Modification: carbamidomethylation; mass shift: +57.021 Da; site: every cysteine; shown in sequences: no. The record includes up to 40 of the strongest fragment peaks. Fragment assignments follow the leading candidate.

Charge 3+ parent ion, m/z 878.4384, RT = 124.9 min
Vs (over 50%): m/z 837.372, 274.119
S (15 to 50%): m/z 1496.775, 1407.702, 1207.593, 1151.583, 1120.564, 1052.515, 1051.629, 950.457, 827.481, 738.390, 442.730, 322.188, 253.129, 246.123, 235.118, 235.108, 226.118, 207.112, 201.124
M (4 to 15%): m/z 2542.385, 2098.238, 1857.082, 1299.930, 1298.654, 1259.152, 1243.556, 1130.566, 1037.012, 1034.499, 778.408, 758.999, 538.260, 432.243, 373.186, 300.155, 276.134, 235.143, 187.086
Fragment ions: 322.188 -> y_2; 538.260 -> y_4; 837.372 -> y_7; 950.457 -> y_8; 1120.564 -> y_10; 1207.593 -> y_11; 235.118 -> b_2; 738.390 -> b_7; 1052.515 -> b_10; 1151.583 -> b_11; 1298.654 -> b_12; 1034.499 -> b_10-H2O
Match: HPFASVVGQEVFQSGIIPSDTDFR (0.90)
PTMs: none; Cleavages seen: 11 of 23

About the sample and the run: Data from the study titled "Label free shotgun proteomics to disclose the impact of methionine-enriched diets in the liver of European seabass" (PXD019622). Species of origin: Dicentrarchus labrax. The sample: material: liver; time: 85 days of feeding. The digestion used trypsin. The measurements were made on Q Exactive.